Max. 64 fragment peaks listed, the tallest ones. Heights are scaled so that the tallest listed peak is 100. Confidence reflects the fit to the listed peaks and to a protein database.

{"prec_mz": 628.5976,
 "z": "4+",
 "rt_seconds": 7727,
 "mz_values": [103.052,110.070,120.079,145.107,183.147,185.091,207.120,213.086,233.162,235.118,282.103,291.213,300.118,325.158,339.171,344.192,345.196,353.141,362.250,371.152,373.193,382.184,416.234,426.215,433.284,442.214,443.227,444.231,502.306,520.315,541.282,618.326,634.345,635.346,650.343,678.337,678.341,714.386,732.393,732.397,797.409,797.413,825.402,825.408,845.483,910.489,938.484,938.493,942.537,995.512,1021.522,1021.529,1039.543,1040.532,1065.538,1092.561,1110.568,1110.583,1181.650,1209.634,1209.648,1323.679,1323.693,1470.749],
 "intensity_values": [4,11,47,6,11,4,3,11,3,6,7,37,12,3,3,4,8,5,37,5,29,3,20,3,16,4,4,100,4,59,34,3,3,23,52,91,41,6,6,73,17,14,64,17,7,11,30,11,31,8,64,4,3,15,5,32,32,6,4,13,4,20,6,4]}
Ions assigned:
291.213 → y1 +K[iTRAQ4plex]
362.250 → y2 +A
433.284 → y3 +A
520.315 → y4 +S
635.346 → y5 +D
732.397 → y6 +P
845.483 → y7 +L
942.537 → y8 +P
373.193 → b3 +[iTRAQ4plex]-GGN
444.231 → b4 +A
541.282 → b5 +P
678.341 → b6 +H
825.408 → b7 +F
938.493 → b8 +I
1039.543 → b9 +T
1110.583 → b10 +A
1209.648 → b11 +V
1323.693 → b12 +N
1470.749 → b13 +F
502.306 → y4-H2O
618.326 → y5-NH3
714.386 → y6-H2O
426.215 → b4-H2O
1021.529 → b9-H2O
1092.561 → b10-H2O
345.196 → a3
416.234 → a4
650.343 → a6
797.413 → a7
1181.650 → a11
185.091 → internal PD-CO
213.086 → internal PD
235.118 → internal PH
300.118 → internal PDS
371.152 → internal PDSA
382.184 → internal PHF
110.070 → imm. H
120.079 → imm. F
Plausible peptides:
- [iTRAQ4plex]-GGNAPHFITAVNFVPLPDSAAK[iTRAQ4plex] (confidence 99%)
Formula: C110[13C]6H179N29[15N]2O31 | Error: +3.5 ppm | Matched intensity: 64% | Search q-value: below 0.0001 | Protein: Phosphate-binding protein PstS (pstS, A0A2W1JZK2) | Species: Acidithiobacillus ferrooxidans | Observed mass: 2510.361 Da | Stretches of unproven order: G1-N3

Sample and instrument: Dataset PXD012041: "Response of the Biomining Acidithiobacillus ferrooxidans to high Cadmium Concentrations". This sample is of Acidithiobacillus ferrooxidans ATCC 53993 origin. Sample conditions: strain: ATCC 53993; material: cells; itraq mix: control (114), adapted to 100 mM CdSO4 (115), 60 min shock in 75 mM CdSO4 (116). Digestion was done with trypsin. Data were collected on TripleTOF 5600.